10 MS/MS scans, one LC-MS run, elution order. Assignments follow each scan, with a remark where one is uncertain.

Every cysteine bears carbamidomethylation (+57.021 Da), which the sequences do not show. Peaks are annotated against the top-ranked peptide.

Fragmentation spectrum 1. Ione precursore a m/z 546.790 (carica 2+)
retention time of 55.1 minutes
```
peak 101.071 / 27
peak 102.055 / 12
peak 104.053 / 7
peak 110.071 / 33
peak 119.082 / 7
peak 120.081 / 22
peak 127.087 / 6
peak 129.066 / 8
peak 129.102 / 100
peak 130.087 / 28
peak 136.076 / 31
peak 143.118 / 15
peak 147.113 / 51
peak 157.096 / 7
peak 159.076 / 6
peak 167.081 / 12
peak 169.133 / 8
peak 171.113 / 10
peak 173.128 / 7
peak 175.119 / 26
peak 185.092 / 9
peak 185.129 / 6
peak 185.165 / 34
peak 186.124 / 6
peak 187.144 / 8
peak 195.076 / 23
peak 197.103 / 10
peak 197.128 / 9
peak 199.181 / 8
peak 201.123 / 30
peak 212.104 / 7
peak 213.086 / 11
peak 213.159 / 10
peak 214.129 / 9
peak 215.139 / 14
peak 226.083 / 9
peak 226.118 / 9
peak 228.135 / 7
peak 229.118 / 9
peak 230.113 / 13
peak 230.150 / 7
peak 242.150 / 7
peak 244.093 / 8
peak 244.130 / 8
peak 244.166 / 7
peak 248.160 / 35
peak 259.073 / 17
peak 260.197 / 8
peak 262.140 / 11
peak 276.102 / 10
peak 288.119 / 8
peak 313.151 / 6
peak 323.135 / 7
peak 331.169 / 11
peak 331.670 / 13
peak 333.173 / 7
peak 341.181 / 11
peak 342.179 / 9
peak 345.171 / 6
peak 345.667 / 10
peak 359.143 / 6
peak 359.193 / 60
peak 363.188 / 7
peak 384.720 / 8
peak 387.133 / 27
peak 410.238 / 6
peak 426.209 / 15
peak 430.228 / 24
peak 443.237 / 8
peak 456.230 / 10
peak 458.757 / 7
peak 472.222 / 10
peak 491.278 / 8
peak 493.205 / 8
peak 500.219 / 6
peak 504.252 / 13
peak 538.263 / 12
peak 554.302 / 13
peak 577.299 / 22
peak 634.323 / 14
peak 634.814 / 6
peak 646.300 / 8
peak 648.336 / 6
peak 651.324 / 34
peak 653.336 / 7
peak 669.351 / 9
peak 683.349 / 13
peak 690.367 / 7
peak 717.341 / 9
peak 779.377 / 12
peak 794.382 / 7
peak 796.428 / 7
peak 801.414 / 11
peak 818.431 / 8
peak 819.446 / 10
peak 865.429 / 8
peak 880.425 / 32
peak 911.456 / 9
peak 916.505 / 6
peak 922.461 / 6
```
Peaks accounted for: none made
Sequences that fit: not identified
Measured neutral mass: 1091.565 Da

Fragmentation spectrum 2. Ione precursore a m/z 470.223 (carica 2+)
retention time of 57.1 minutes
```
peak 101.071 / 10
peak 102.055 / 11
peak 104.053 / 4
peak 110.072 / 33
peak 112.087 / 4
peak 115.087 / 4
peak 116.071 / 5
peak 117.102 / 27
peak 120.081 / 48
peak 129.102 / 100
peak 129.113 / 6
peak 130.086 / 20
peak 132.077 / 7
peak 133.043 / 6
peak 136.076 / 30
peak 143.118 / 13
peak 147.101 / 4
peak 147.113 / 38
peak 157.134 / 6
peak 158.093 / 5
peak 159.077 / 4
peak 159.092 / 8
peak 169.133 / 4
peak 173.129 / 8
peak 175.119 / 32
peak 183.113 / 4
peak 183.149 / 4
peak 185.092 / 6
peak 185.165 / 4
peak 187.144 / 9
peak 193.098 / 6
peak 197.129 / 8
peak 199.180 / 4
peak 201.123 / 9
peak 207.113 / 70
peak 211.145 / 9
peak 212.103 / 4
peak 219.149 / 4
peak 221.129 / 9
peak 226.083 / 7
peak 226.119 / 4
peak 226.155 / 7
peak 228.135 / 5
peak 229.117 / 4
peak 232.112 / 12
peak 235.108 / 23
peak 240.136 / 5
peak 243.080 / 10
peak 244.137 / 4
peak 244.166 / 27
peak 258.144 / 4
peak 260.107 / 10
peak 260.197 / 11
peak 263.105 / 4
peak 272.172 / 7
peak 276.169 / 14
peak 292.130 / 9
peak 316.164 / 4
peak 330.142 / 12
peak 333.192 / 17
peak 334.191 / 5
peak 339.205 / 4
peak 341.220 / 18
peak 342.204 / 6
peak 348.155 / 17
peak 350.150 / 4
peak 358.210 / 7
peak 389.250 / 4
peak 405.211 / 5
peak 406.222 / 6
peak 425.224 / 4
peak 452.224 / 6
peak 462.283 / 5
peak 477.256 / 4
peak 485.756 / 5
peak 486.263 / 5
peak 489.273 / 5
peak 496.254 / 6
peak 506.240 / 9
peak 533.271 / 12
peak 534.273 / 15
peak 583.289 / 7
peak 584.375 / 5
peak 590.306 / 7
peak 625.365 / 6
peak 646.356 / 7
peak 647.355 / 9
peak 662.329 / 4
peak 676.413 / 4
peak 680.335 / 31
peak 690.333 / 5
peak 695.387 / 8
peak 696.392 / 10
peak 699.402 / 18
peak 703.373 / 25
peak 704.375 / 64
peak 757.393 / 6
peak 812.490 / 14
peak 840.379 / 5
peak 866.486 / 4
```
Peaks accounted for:
- y1+ +K, 147.113
- y2+ +W, 333.192
- y3+ +Y, 496.254
- y4+ +S, 583.289
- y5+ +P, 680.335
- y6+ +C, 840.379
- b2+ +VC, 260.107
- y1-H2O+, 129.102
- y1-NH3+, 130.086
- y2-NH3+, 316.164
- y5-H2O+, 662.329
- a2+, 232.112
- imm. C(cam), 133.043
- imm. Y, 136.076
- imm. W, 159.092
Sequences that fit: {"VCPSYWK": "95%"}
Matched intensity: 25%
Measured neutral mass: 938.431 Da
Another precursor seems to contribute: SFGLQETR (2+, m/z 469.24): y1+ 175.119, b2+ 235.108, y2+ 276.169, b3+ 292.130, b4+ 405.211, b5+ 533.271, y6+ 703.373

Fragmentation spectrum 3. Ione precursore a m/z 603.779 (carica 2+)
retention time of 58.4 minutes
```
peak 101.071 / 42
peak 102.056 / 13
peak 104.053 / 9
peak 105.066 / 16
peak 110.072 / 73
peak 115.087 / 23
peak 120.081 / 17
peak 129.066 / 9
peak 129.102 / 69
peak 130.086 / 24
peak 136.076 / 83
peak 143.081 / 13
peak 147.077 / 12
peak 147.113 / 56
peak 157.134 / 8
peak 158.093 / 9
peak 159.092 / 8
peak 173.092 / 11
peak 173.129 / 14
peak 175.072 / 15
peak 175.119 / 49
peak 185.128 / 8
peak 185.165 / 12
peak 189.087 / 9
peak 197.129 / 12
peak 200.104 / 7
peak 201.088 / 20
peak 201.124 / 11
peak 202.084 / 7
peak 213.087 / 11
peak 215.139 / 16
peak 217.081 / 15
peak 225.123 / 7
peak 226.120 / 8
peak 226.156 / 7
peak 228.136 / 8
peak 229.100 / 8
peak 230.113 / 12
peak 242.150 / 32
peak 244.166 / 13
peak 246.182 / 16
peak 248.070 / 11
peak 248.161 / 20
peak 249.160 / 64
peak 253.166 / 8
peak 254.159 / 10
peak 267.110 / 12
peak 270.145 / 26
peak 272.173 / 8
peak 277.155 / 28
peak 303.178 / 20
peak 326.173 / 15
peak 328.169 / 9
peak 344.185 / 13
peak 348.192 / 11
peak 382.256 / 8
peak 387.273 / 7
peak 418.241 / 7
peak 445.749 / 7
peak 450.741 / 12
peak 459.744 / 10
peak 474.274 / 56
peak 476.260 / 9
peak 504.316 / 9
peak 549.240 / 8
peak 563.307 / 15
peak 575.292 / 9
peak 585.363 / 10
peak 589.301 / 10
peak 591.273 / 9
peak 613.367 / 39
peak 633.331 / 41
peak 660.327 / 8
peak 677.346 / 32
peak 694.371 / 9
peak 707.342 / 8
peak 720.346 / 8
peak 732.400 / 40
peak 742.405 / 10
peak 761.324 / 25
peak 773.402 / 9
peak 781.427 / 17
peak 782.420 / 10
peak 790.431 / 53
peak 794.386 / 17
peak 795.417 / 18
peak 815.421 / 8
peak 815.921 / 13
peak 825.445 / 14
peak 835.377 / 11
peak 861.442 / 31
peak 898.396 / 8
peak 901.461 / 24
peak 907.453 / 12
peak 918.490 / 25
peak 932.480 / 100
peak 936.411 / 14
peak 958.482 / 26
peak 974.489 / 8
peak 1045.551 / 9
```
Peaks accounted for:
- y1+ +K, 147.113
- y2+ +V, 246.182
- y4+ +PM, 474.274
- y5+ +D, 589.301
- y6+ +M, 720.346
- y7+ +D, 835.377
- y8+ +T, 936.411
- b2+ +AA, 143.081
- y1-H2O+, 129.102
- y1-NH3+, 130.086
- a2+, 115.087
- imm. Q, 101.071
- imm. M, 104.053
Sequences that fit: {"AAQTDMDPMVK": "90%"}
Matched intensity: 19%
Measured neutral mass: 1205.543 Da

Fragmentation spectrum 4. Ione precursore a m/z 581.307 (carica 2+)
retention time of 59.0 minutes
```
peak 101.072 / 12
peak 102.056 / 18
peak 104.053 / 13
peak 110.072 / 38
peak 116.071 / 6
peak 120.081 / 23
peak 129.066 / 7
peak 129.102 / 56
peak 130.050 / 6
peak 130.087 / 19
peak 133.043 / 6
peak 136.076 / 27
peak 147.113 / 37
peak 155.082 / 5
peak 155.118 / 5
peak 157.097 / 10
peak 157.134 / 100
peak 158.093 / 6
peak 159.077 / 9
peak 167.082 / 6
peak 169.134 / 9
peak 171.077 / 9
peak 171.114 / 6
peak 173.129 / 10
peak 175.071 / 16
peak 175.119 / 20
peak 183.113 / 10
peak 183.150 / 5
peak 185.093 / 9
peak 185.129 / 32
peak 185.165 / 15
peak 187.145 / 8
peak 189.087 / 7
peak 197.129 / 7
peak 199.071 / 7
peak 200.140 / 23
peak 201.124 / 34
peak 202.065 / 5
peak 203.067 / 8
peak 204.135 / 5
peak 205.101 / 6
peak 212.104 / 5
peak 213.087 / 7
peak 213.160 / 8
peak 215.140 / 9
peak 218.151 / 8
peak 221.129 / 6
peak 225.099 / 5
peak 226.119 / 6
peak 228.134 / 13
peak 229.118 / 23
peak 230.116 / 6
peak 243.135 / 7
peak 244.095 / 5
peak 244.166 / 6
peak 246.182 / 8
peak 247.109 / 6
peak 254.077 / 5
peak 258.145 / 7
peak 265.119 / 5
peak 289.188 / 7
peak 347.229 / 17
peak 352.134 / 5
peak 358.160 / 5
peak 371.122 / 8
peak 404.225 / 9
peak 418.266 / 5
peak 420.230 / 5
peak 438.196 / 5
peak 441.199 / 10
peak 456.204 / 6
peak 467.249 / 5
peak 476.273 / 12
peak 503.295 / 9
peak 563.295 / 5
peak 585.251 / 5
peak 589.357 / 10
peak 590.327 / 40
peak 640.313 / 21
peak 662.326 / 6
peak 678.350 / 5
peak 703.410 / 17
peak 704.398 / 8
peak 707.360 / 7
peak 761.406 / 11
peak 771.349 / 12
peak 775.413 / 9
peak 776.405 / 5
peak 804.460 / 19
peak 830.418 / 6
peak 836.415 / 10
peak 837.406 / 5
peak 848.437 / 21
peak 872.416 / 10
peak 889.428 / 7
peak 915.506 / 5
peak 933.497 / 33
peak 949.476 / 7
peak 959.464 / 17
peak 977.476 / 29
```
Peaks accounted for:
- y1+ +K, 147.113
- y2+ +V, 246.182
- y3+ +T, 347.229
- y4+ +E, 476.273
- y5+ +L, 589.357
- y7+ +GD, 761.406
- y8+ +S, 848.437
- y9+ +E, 977.476
- b2+ +AI, 185.129
- y1-H2O+, 129.102
- y1-NH3+, 130.087
- y9-H2O+, 959.464
- a2+, 157.134
- internal-DLE, 358.160
- imm. E, 102.056
Sequences that fit: {"AIESGDLETVK": "90%"}
Matched intensity: 32%
Measured neutral mass: 1160.599 Da
Another precursor seems to contribute: DSSTMGYMAAK (2+, m/z 581.25): b2+ 203.067, y2+ 218.151, y3+ 289.188, y4+ 420.230, y6+ 640.313, y7+ 771.349

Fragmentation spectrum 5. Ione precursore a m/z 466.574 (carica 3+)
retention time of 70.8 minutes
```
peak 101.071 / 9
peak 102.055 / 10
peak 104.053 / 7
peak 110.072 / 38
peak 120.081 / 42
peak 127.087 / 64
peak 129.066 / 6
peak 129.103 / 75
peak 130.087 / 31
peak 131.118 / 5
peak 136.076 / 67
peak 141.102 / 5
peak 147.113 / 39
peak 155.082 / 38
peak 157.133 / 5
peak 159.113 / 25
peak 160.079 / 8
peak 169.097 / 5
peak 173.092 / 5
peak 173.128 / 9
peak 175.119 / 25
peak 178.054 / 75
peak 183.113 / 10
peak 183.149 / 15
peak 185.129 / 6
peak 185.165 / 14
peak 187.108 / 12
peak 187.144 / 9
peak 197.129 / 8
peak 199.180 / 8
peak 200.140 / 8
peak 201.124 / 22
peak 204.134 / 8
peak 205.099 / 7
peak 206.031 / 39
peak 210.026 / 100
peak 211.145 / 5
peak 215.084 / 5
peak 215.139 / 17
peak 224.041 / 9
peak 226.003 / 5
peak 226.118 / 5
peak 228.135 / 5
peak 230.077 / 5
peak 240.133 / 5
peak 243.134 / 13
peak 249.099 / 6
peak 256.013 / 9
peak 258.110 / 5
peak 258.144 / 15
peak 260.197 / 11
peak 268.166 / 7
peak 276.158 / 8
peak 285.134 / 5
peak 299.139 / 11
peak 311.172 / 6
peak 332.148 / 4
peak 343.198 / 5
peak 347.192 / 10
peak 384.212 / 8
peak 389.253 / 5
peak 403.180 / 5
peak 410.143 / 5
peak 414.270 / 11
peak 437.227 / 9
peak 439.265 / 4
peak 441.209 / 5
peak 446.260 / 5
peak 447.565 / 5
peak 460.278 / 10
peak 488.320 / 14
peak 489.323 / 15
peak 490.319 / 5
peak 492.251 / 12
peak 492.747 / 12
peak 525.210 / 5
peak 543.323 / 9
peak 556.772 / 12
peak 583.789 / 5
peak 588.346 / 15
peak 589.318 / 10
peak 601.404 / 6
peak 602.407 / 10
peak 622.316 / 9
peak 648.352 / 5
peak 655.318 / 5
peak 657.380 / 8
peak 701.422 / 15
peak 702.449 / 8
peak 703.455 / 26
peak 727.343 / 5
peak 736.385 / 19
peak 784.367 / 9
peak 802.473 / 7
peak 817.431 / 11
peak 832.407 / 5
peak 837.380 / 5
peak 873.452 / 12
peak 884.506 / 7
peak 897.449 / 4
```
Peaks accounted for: none made
Sequences that fit: none found
Measured neutral mass: 1396.700 Da

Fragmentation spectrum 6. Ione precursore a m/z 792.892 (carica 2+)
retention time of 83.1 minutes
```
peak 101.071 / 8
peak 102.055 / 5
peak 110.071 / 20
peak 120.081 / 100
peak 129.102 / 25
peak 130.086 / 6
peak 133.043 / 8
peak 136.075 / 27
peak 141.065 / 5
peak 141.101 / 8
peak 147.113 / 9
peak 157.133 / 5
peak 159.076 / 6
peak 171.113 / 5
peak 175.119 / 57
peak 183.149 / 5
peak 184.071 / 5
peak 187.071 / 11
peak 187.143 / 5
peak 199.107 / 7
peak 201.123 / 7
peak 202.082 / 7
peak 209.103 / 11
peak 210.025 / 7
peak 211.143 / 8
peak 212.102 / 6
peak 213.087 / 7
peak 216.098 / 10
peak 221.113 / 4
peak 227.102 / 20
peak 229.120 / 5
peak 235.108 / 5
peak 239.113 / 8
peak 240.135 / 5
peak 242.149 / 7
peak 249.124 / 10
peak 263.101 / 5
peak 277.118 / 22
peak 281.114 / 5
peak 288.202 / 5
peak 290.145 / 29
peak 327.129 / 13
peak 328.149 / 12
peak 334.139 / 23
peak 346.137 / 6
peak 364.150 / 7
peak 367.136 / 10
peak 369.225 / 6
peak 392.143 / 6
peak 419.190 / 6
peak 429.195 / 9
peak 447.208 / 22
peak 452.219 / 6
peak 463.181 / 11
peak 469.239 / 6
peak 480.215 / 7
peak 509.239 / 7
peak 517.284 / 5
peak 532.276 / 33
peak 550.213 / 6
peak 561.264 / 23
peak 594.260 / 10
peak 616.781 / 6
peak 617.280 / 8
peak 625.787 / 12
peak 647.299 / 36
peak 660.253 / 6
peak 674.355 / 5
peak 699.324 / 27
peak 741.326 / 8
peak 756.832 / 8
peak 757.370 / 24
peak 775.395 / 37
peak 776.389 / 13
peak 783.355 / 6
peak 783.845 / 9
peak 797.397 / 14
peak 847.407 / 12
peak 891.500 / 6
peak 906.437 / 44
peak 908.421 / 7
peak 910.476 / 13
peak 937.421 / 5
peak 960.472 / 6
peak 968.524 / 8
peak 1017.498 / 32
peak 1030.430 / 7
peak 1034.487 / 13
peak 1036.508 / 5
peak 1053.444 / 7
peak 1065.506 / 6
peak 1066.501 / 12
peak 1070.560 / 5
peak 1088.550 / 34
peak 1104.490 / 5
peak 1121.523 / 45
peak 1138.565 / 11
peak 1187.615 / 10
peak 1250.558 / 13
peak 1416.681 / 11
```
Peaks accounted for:
- y2+ +TT, 221.113
- y4+ +PE, 447.208
- y9+, 1036.508
- y13++, 757.370
- b2+ +AH, 209.103
- b7+, 797.397
- b8+ +L, 910.476
- b10+ +PM, 1138.565
- y1-H2O+, 102.055
- y4-H2O+, 429.195
- internal-PET, 328.149
- imm. H, 110.071
- imm. F, 120.081
Sequences that fit: {"AHDKPTFLPMPETT": "80%", "anything else": "20%"}
Measured neutral mass: 1583.769 Da

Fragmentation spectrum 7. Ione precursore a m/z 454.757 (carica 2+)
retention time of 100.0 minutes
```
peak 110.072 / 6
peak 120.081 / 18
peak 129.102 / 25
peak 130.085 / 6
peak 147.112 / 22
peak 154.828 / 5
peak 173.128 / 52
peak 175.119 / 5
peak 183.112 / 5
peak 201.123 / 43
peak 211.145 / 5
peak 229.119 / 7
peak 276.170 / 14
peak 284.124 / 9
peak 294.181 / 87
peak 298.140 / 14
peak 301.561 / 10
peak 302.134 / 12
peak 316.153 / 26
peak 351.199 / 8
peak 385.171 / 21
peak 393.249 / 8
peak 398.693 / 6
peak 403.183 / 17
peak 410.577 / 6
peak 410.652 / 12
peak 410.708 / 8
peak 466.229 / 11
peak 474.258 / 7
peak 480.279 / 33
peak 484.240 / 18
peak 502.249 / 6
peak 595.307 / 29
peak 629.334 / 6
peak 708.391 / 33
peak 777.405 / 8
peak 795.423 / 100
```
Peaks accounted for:
- y1+ +K, 147.112
- y2+ +F, 294.181
- y3+ +V, 393.249
- y4+ +S, 480.279
- y5+ +D, 595.307
- y6+ +L, 708.391
- y7+ +S, 795.423
- b2+ +IS, 201.123
- y1-H2O+, 129.102
- y1-NH3+, 130.085
- y2-H2O+, 276.170
- y7-H2O+, 777.405
- b2-H2O+, 183.112
- a2+, 173.128
- internal-LD, 229.119
- internal-DSV-H2O, 284.124
- internal-DSV, 302.134
- internal-SLDS, 403.183
- imm. F, 120.081
Sequences that fit: {"ISLDSVFK": "99%"}
Matched intensity: 75%
Measured neutral mass: 907.499 Da

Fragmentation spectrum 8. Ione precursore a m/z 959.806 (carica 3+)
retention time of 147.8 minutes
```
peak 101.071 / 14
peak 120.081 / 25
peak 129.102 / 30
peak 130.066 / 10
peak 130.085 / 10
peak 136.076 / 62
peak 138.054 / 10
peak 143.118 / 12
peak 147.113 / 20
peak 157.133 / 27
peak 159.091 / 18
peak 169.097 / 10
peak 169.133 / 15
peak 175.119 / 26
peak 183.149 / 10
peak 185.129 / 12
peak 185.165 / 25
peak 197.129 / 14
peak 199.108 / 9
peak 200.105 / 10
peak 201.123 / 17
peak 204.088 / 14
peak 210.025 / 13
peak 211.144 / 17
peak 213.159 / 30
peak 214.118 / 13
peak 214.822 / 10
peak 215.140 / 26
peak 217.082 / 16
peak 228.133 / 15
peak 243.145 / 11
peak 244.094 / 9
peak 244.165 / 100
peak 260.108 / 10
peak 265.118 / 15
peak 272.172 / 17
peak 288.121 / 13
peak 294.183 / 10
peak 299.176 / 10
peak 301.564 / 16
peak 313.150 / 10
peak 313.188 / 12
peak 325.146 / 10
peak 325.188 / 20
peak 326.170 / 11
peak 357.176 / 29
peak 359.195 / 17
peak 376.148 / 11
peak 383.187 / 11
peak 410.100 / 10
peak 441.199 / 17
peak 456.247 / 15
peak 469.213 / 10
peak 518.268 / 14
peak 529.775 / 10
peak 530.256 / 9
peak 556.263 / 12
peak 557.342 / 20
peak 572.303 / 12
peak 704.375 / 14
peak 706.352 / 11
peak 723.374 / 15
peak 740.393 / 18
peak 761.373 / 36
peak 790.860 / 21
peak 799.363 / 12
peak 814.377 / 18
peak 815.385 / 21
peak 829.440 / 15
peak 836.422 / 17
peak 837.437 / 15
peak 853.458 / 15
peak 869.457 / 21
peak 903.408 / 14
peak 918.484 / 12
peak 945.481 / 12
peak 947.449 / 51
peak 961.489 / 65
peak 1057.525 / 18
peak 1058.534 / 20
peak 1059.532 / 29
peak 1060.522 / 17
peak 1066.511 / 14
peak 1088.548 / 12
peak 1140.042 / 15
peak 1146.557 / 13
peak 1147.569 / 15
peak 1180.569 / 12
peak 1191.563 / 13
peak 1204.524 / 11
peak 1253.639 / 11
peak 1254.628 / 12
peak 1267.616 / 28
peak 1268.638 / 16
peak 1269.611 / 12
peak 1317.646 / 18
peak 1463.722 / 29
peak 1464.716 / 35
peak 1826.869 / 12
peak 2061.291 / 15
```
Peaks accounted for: none made
Sequences that fit: none found
Measured neutral mass: 2876.396 Da

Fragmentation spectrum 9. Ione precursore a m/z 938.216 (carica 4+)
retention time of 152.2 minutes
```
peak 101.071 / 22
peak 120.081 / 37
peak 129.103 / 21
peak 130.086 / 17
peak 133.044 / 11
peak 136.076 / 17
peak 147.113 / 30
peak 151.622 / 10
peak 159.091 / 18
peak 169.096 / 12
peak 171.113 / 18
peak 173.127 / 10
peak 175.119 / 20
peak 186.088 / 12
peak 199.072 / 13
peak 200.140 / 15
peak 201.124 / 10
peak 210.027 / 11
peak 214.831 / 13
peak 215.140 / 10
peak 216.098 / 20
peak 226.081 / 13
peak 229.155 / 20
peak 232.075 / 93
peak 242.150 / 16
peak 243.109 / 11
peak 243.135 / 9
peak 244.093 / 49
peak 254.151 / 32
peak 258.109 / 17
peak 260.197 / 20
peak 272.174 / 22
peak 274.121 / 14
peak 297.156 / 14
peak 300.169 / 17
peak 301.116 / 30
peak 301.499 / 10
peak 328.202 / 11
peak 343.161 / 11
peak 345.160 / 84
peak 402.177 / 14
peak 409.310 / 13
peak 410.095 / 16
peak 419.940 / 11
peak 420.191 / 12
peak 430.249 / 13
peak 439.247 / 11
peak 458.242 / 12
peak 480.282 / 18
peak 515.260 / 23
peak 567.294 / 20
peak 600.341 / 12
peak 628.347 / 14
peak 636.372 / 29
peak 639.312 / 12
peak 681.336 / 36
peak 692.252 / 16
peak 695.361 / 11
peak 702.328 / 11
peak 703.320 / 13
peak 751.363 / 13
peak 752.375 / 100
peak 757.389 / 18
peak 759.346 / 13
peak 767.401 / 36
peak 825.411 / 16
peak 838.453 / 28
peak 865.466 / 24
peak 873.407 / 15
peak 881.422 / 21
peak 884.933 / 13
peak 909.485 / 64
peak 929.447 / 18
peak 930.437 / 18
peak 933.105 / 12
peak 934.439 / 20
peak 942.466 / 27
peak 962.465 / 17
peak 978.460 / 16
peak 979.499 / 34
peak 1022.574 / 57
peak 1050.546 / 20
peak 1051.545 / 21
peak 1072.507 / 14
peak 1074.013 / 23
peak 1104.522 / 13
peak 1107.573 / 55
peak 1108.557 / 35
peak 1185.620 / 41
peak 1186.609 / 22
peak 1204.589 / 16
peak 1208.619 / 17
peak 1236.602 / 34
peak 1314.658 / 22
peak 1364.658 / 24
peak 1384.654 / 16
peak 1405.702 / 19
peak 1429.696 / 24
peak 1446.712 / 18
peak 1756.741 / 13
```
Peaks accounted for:
- y1+ +K, 147.113
- y2+ +I, 260.197
- y4+ +GY, 480.282
- y6+ +GV, 636.372
- y7+ +M, 767.401
- y8+ +A, 838.453
- y9+ +A, 909.485
- y10+ +L, 1022.574
- y11+ +Y, 1185.620
- y12+ +E, 1314.658
- y13+ +D, 1429.696
- b2+ +SL, 201.124
- b9+, 978.460
- b24++, 1364.658
- y1-H2O+, 129.103
- y1-NH3+, 130.086
- y16-NH3++, 873.407
- y17-NH3++, 930.437
- b13-NH3++, 702.328
- b19-NH3++, 1050.546
- a2+, 173.127
- internal-LAG, 242.150
- internal-AAM, 274.121
- internal-NEG, 301.116
- internal-MGVG, 345.160
- imm. F, 120.081
- imm. Y, 136.076
- imm. W, 159.091
Sequences that fit: {"SLEGFDESLAGKWLLVKNEGFDEYLAAMGVGYIK": "90%"}
Matched intensity: 34%
Measured neutral mass: 3748.835 Da

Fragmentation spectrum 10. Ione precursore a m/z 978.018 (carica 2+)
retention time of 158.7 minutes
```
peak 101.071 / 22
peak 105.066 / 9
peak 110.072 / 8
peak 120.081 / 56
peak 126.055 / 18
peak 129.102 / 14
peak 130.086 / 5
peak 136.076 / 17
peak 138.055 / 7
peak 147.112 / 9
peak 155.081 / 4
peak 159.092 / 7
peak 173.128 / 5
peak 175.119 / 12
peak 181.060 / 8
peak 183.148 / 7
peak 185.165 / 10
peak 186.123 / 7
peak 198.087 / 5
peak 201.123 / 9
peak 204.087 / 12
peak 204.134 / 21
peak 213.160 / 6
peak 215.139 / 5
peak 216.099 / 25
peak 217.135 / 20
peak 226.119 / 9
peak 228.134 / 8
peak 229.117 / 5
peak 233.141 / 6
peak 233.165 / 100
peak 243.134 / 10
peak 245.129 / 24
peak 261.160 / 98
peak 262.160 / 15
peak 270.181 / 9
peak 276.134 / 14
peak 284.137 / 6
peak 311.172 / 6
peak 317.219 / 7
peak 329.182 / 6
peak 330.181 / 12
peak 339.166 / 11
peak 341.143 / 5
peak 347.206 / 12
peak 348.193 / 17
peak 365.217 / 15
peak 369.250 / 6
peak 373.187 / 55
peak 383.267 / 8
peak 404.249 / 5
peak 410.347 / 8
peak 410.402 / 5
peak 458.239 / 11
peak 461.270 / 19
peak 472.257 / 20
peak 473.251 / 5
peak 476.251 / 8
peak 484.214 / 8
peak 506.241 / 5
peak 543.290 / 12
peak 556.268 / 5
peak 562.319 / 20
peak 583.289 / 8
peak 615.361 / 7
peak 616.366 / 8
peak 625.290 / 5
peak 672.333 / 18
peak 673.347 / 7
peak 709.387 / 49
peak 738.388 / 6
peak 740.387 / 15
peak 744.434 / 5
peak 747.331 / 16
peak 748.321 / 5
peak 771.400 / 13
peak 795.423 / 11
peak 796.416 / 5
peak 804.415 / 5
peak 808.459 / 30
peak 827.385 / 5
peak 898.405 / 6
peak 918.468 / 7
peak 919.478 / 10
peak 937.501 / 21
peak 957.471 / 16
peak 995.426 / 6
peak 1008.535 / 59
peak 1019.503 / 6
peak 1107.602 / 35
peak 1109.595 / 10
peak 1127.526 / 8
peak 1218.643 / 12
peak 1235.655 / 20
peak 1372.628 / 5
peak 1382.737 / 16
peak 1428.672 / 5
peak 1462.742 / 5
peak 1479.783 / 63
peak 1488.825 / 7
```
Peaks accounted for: none made
Sequences that fit: no confident match
Measured neutral mass: 1954.021 Da

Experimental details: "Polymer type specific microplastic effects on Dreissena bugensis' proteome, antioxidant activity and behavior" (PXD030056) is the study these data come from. The sample was sourced from Dreissena rostriformis bugensis. Quagga mussels (Dreissena bugensis) were exposed for nine days to microplastic particles of polyamide, polyethylene terephthalate, polystyrene or polylactic acid, or to ground mussel shell as a natural particle control. Behaviour, antioxidant enzyme activity and the digestive gland proteome were compared between exposure groups. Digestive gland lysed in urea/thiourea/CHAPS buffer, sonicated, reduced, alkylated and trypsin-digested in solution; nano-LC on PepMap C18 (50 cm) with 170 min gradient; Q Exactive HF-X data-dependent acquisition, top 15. Conditions of this sample: material: digestive gland. The digestion used trypsin. The experiment used Q Exactive HF-X as its mass spectrometer.